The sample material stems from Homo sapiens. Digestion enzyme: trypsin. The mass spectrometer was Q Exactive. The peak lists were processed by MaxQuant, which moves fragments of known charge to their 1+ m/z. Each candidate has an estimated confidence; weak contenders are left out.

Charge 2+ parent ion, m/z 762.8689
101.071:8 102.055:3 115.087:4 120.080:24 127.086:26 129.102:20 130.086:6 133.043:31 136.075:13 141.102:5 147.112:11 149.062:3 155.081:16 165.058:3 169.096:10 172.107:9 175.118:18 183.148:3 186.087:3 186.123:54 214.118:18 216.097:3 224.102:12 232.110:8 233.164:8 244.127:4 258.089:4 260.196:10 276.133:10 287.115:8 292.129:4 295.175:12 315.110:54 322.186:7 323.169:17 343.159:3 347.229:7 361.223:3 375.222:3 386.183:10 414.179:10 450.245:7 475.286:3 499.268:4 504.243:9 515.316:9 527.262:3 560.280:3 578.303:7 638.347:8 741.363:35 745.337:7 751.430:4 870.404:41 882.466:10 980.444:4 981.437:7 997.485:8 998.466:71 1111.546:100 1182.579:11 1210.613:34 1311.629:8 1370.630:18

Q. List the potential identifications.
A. GPC(+57.02)VLQEYQQFR 99%

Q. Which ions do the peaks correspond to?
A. 175.118: y1, 322.186: y2, 450.245: y3, 578.303: y4, 741.363: y5, 870.404: y6, 998.466: y7, 1111.546: y8, 1210.613: y9, 155.081: b2, 315.110: b3, 414.179: b4, 527.262: b5, 980.444: y7-18, 981.437: y7-17, 127.086: a2, 287.115: a3, 386.183: a4, 499.268: a5, 258.089: int(PC(+57.02)), 276.133: int(QF), 292.129: int(YQ), 101.071: Q immonium, 102.055: E immonium, 120.080: F immonium, 133.043: C(cam) immonium, 136.075: Y immonium

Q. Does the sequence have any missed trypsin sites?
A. It has none.

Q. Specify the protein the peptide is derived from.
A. Endonuclease 8-like 1 (NEIL1, Q96FI4), residues 134 to 145.